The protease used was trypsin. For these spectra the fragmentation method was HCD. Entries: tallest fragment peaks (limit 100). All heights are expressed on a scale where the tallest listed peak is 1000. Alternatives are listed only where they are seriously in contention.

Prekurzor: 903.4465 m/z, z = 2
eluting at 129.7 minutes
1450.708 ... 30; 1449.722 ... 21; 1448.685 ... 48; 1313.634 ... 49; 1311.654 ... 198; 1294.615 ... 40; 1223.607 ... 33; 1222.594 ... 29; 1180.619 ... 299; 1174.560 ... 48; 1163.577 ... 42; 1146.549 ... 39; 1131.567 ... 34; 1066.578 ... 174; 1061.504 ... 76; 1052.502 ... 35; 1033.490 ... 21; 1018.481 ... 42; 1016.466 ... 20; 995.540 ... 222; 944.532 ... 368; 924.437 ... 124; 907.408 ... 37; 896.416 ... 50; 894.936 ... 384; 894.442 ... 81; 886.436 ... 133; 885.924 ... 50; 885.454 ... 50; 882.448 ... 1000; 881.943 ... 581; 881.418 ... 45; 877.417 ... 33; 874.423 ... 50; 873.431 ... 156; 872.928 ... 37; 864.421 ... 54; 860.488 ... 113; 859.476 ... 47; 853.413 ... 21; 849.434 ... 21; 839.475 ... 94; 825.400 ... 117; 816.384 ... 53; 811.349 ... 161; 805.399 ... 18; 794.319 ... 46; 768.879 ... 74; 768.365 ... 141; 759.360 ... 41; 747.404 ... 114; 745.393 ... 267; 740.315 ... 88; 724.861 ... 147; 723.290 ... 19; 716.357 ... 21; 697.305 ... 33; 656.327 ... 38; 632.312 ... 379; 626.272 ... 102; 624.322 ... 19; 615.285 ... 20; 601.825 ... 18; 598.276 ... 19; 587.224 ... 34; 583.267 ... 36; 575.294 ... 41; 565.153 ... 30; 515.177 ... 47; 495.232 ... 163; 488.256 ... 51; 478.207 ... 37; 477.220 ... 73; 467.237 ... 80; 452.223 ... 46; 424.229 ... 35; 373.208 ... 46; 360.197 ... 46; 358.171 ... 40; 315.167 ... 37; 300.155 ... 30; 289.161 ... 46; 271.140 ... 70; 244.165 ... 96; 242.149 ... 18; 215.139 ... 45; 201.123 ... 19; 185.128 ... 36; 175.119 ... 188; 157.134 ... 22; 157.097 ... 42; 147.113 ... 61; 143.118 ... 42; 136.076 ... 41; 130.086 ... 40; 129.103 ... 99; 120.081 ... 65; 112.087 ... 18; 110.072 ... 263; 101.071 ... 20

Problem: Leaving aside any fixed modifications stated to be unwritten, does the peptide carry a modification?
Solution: Yes, namely carbamylation on the N-terminus.

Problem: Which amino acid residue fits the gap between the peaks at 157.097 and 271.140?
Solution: They sit 114.043 apart, and that matches asparagine (N) (residue mass 114.043).

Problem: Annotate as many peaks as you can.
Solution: 101.071 (imm. Q), 110.072 (imm. H), 112.087 (imm. R-NH3), 129.103 (a1+), 157.097 (b1+), 157.134 (int(AL-CO)), 175.119 (y1+), 185.128 (int(AL)), 271.140 (b2+), 289.161 (y2+), 358.171 (b3+), 360.197 (y3+), 467.237 (a4+), 477.220 (b4-H2O+), 478.207 (b4-NH3+), 488.256 (y4+), 495.232 (b4+), 575.294 (y5+), 598.276 (a5+), 615.285 (y6-NH3+), 626.272 (b5+), 632.312 (y6+), 656.327 (y12++), 716.357 (y13-NH3++), 723.290 (b6-NH3+), 724.861 (y13++), 740.315 (b6+), 745.393 (y7+), 759.360 (b14++), 768.365 (y14++), 794.319 (b7-NH3+), 811.349 (b7+), 816.384 (b15++), 825.400 (y15++), 882.448 (y8+), 894.442 (parent-H2O++), 894.936 (parent-NH3++), 907.408 (b8-NH3+), 924.437 (b8+), 995.540 (y9+), 1061.504 (b9+), 1066.578 (y10+), 1163.577 (y11-NH3+), 1174.560 (b10+), 1180.619 (y11+), 1294.615 (y12-NH3+), 1311.654 (y12+)

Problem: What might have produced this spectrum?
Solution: (carb)-LNSHMNALHLGSQANR
Probability correct: 0.99

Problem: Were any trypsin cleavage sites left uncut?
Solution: No.

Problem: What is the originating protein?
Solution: Glucose-6-phosphate 1-dehydrogenase (G6PD, P11413), residues 121 to 136.

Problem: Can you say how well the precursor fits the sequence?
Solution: Calculated m/z 903.4448 implies an error of +1.9 ppm.